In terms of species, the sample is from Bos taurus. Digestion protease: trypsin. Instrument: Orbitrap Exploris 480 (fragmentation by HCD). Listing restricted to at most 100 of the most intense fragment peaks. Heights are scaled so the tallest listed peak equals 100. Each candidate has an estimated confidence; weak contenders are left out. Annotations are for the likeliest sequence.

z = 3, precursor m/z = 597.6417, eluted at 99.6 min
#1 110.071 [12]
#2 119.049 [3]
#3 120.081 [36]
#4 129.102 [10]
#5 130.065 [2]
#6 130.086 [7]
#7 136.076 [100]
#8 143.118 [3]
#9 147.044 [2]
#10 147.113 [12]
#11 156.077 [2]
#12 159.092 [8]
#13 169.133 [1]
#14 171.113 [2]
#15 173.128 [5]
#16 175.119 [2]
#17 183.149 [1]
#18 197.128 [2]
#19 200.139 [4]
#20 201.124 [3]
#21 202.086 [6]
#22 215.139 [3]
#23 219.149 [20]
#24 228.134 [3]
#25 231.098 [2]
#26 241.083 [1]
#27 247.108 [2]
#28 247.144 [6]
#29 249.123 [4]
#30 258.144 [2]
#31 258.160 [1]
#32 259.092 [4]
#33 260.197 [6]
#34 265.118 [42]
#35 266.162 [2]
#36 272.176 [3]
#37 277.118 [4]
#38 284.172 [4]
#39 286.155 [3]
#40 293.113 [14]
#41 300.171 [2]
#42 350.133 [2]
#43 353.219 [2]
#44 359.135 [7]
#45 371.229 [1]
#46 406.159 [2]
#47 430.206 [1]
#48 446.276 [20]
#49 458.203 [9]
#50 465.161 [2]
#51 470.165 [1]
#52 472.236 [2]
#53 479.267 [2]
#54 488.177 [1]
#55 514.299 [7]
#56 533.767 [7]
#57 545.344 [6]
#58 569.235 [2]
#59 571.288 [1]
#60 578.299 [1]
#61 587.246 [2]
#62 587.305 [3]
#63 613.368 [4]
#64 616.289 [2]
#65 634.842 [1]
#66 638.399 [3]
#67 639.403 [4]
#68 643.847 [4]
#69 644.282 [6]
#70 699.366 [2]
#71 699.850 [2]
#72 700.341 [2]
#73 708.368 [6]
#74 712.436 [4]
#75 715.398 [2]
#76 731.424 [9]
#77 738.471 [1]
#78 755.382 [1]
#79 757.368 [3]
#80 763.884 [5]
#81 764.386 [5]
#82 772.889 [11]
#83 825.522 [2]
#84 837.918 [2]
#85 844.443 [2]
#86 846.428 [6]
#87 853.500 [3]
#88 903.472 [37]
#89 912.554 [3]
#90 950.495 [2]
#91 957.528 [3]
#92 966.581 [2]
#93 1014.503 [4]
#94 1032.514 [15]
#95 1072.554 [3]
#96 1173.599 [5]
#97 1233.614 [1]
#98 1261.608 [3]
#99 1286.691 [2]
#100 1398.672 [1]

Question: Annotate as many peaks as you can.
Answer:
y1 147.113
y2 284.172
y5 715.398
y6 844.443
y7 957.528
y7 2+ 479.267
y8 1072.554
y9 1173.599
y9 2+ 587.305
y10 1286.691
y10 2+ 643.847
y11 2+ 708.368
y12 2+ 772.889
y13 2+ 846.428
b2 247.144
y1-H2O 129.102
y1-NH3 130.086
y2-H2O 266.162
y9-H2O 2+ 578.299
y10-H2O 2+ 634.842
y11-H2O 2+ 699.366
y11-NH3 2+ 699.850
y12-H2O 2+ 763.884
a2 219.149
int. FEE 406.159
immonium H 110.071
immonium F 120.081
y12-H2O 2+ 13C 764.386

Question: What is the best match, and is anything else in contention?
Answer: VFEELTDIERQFHK (prob. 99%)
Apparently also in the isolation window: LGLSLVVPGGGVK, charge 2, m/z 598.37; its peaks: b2 171.113, b4 371.229, y6 514.299, y7 613.368, y8 712.436, y9 825.522, y10 912.554